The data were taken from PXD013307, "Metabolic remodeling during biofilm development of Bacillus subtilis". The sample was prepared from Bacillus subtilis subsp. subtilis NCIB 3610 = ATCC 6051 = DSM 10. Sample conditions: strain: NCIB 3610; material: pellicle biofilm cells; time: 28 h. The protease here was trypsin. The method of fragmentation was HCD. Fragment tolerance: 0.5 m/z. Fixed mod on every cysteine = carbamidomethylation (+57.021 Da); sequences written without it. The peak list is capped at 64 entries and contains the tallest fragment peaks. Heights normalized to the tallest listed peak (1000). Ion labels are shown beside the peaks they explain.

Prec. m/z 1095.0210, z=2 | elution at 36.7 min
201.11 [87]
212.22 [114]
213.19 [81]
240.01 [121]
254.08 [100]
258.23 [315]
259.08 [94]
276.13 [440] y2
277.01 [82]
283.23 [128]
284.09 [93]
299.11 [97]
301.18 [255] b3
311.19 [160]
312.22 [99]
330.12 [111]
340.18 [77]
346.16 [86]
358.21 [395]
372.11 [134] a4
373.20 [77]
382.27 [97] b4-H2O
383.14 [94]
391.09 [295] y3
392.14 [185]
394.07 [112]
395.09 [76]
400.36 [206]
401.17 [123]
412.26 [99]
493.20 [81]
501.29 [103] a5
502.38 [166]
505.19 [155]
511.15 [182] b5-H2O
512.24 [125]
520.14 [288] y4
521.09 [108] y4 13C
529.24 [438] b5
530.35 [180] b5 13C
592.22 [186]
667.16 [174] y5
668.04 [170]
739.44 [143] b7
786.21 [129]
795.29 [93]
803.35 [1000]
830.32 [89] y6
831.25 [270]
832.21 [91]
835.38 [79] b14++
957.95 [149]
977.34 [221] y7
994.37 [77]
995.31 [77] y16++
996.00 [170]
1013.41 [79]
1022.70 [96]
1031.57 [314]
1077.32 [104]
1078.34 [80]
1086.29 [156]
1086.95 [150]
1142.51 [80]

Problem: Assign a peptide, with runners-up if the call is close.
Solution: KATVEPLKDDDFYFEDEK
P(correct): 99%

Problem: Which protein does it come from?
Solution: Ribonucleoside-diphosphate reductase subunit beta (nrdF, P50621), residues 309 to 326.

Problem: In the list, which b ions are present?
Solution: b3, b5, b7 and b14.

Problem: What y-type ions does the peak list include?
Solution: y2, y3, y4, y5, y6, y7 and y16.

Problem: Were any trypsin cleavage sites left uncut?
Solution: Number missed: 2, directly after K1 and K8.